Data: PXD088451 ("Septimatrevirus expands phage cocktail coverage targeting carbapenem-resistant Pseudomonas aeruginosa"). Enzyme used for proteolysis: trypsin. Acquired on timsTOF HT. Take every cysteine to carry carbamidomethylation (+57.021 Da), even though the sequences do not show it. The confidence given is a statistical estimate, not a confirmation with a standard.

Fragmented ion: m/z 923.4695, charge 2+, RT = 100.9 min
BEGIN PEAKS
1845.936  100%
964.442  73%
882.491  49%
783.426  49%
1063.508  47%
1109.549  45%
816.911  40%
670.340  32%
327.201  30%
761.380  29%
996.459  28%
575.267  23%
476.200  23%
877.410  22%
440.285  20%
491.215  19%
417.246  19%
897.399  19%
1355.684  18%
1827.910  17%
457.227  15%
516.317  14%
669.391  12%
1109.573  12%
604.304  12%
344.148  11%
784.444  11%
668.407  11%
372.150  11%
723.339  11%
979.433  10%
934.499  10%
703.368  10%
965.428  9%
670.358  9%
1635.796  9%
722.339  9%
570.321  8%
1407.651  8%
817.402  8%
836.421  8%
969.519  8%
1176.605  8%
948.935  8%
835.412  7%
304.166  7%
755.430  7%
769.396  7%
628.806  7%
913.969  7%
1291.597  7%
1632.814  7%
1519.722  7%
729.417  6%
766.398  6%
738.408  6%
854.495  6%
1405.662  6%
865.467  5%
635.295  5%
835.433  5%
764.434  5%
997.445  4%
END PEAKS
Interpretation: NVLLDDLVSDMDVIER (99%)
Theoretical neutral mass: 1844.9190 Da
Mass error: +3.0 ppm
Share of listed intensity explained: 55%
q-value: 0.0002
Measured neutral mass: 1844.924 Da
Stretches of unproven order: N1-V2, D10-D12, E15-R16
Peak labels: y2 304.166 | b3 327.201 | int(LDD) 344.148 | y3 417.246 | b4 440.285 | int(LLDD) 457.227 | y4 516.317 | b6 670.340 | a7 755.430 | b7-NH3 766.398 | b7 783.426 | y14²⁺ 816.911 | a8 854.495 | b8-NH3 865.467 | y7 877.410 | b8 882.491 | y8 964.442 | b9 969.519 | y9 1063.508 | y10 1176.605 | y13 1519.722 | y14 1632.814 | precursor 1845.936